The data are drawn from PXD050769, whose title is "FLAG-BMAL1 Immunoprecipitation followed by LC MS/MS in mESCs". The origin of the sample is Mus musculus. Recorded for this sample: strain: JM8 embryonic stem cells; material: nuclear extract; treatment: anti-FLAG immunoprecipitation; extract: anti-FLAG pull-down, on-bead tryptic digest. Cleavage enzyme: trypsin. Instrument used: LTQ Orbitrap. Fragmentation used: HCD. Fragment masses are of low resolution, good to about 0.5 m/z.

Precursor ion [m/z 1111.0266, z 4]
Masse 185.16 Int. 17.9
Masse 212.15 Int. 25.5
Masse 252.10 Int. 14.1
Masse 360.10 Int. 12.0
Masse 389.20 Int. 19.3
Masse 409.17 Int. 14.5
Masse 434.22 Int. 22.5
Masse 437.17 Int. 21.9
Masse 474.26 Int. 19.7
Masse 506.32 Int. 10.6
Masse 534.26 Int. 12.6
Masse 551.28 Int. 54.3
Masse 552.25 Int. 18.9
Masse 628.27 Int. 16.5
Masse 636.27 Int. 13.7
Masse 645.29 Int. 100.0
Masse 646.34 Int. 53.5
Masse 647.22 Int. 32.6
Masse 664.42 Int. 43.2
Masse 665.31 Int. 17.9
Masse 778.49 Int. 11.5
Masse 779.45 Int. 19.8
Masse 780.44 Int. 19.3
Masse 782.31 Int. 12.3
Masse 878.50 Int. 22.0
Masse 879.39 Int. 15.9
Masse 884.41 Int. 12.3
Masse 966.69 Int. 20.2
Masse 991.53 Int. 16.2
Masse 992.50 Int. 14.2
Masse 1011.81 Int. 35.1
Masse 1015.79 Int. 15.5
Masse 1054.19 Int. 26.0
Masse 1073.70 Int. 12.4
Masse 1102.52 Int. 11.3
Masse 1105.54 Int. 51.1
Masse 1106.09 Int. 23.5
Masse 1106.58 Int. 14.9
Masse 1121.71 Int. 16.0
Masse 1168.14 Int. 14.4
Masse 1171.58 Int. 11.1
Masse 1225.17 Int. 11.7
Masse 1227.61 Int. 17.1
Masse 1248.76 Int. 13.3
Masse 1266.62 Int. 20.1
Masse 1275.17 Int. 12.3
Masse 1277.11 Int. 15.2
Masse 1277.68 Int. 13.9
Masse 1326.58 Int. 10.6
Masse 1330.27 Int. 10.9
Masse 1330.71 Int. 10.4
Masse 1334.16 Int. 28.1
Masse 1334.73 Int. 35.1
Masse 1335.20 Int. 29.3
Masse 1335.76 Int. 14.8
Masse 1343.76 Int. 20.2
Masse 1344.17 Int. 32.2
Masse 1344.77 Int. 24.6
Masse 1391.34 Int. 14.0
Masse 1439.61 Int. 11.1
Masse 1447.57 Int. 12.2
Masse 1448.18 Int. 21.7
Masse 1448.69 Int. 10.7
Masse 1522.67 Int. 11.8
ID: not identified
Precursor neutral mass: 4440.077 Da